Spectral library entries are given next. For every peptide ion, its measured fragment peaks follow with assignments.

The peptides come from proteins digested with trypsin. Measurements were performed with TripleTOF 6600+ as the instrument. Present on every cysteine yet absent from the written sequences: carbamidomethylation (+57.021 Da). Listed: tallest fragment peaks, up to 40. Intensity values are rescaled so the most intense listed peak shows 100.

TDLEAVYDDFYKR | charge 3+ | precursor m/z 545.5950
129.100 23
136.076 37 Y immonium
143.118 23
145.097 14
157.134 14
171.076 28
175.115 14
177.106 28
178.104 14
201.125 14
215.141 23
217.082 100 b2
244.167 14
312.155 19 b3-H2O
317.190 14
330.173 17
359.178 19
374.232 16
459.206 14 b4
466.273 14 y3
471.281 23
503.728 23 y7++
608.357 19
675.332 33
711.875 19
716.417 23
728.372 19 y5
767.367 28 y12++
843.403 42 y6
905.439 14
1006.454 65 y7
1105.532 19 y8
1105.544 19
1176.566 24
1176.570 88 y9
1287.594 28 y10-H2O
1305.620 60 y10
1418.686 60 y11
1429.849 47
1615.930 19
Certainty: 99%

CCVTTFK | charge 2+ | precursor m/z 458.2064
130.088 3 y1-NH3
133.041 7 a1
147.115 5 y1
178.061 7
213.165 3
215.139 4
216.093 3
239.175 3
243.135 5
258.175 3
294.183 6 y2
321.065 5 b2
420.137 4 b3
449.203 14 p-H2O++
449.695 7 p-NH3++
464.228 3
496.276 14 y4
520.771 7
521.187 3 b4
566.280 3
586.395 10
594.227 3
595.344 26 y5
674.365 5
689.351 12
704.365 4
712.353 3
738.349 3 y6-NH3
751.304 2 b6-H2O
754.377 2
755.374 6 y6
766.412 2
787.476 2
801.398 2
802.411 4
803.436 2
915.405 100 p
Certainty: 99%

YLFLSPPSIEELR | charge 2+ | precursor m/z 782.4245
120.080 4 F immonium
136.074 4 Y immonium
201.117 2
233.164 5 internal-LF-CO
249.160 11 a2
261.160 4 internal-LF
277.155 22 b2
288.210 2
330.185 4
346.179 3
348.198 3
364.185 2
374.246 2 internal-LFL
379.204 3
417.245 2 y3
424.221 26 b3
443.262 2
461.270 2
470.761 12 y8++
477.272 2
483.252 2
493.242 10
505.271 2 y9-H2O++
509.308 6
511.260 6
537.303 5 b4
579.310 3
596.348 4 a5
606.326 6 b5-H2O
624.343 10 b5
773.415 6 p-H2O++
773.927 2
843.451 11 y7
940.511 100 y8
1027.543 55 y9
1027.548 3
1128.634 3
1140.620 21 y10
1287.706 13 y11
1563.858 4
Certainty: 99%